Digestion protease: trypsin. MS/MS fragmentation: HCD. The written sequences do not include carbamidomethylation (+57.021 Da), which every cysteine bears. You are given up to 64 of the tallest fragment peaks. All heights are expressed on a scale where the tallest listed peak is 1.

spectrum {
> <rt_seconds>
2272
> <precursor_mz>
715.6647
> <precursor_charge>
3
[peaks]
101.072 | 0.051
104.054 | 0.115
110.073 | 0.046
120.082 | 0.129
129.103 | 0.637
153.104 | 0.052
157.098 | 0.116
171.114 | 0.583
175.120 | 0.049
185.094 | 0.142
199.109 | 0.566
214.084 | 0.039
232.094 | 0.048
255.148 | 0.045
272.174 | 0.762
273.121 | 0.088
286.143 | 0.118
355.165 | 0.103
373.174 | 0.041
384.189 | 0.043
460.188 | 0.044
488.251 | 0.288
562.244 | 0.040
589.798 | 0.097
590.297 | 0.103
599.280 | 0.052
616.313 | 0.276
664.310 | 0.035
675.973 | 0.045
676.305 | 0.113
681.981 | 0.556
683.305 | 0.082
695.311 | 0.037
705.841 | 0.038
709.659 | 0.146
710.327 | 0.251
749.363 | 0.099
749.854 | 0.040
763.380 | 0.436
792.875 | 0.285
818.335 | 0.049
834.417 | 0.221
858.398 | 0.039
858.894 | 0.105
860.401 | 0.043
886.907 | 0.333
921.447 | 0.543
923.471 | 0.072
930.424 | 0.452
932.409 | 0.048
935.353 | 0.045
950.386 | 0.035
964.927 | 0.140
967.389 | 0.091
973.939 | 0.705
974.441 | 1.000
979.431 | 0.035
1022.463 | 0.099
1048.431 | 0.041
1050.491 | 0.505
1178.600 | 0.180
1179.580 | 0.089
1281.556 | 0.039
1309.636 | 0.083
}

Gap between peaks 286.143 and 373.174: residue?
Observed 87.031, residue mass 87.032, matched to serine (S).

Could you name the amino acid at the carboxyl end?
Arginine, symbol R.

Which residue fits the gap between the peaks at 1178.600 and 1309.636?
Observed difference: 131.036. Matching residue: methionine (M). Residue mass: 131.040.

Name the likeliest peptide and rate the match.
TPSSGMSSTMKESAFQSEPR (confident, 99%)

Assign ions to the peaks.
imm(Q) = 101.072 | imm(M) = 104.054 | imm(F) = 120.082 | int PS-CO = 157.098 | a2 = 171.114 | y1 = 175.120 | int PS = 185.094 | b2 = 199.109 | int SSG-H2O = 214.084 | int SSG = 232.094 | y2-NH3 = 255.148 | y2 = 272.174 | b3 = 286.143 | b4-H2O = 355.165 | b4 = 373.174 | y3-NH3 = 384.189 | int PSSGM = 460.188 | y4 = 488.251 | y10++ = 589.798 | y10++ isotope = 590.297 | y5-NH3 = 599.280 | y5 = 616.313 | y19+++ = 681.981 | y12++ = 705.841 | parent-H2O+++ = 709.659 | y13++ = 749.363 | y6 = 763.380 | y14++ = 792.875 | b9-H2O = 818.335 | y7 = 834.417 | y15++ = 858.398 | y16++ = 886.907 | y8 = 921.447 | y17++ = 930.424 | y18-H2O++ = 964.927 | b10 = 967.389 | y18++ = 973.939 | y18++ isotope = 974.441 | y19++ = 1022.463 | y9 = 1050.491 | y10 = 1178.600 | y11 = 1309.636